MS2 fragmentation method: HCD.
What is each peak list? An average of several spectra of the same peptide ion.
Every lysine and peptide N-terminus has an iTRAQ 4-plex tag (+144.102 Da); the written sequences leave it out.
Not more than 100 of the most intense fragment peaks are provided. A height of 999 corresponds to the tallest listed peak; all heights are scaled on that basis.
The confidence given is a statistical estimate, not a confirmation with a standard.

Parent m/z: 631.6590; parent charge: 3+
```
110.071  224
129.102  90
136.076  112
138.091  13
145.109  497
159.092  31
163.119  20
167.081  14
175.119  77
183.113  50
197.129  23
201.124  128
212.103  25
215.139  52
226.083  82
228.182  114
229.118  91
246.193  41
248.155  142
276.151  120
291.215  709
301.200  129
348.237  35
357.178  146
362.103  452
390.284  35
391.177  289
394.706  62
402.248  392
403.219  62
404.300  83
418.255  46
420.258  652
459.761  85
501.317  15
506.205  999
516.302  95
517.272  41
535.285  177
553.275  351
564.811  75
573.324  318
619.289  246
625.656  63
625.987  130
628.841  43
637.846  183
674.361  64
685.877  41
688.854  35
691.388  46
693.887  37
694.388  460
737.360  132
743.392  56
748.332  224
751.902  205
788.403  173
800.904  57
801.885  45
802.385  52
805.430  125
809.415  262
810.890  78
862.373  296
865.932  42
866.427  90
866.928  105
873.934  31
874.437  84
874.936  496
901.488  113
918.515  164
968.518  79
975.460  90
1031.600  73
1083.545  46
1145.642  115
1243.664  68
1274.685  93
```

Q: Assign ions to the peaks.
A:
291.215,y1 +K
420.258,y2 +E
535.285,y3 +D
691.388,y4 +R
805.430,y5 +N
403.219,y5++
918.515,y6 +I
459.761,y6++
1031.600,y7 +I
516.302,y7++
1145.642,y8 +N
573.324,y8++
1274.685,y9 +E
637.846,y9++
694.388,y10++ +I
751.902,y11++ +D
809.415,y12++ +D
276.151,b1 +M
391.177,b2 +D
506.205,b3 +D
619.289,b4 +I
748.332,b5 +E
862.373,b6 +N
975.460,b7 +I
737.360,b11++
801.885,b12++ +E
402.248,y2-H2O
517.272,y3-H2O
674.361,y4-NH3
788.403,y5-NH3
394.706,y5-NH3++
901.488,y6-NH3
564.811,y8-NH3++
628.841,y9-H2O++
685.877,y10-NH3++
743.392,y11-NH3++
800.904,y12-NH3++
248.155,a1
625.656,prec-H2O+++
625.987,prec-NH3+++
201.124,DI-CO internal
229.118,DI internal
357.178,IEN internal
145.109,cleaved tag
802.385,b12++ iso1

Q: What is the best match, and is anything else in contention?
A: MDDIENIINRDEK (almost certain)

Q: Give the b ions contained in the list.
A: b1, b2, b3, b4, b5, b6, b7, b11 and b12.

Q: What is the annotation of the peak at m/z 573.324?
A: The ion observed at m/z 573.324 is y8++. It represents the last 8 residues (NIINRDEK), charge 2+.

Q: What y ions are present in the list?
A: y1, y2, y3, y4, y5, y6, y7, y8, y9, y10, y11 and y12.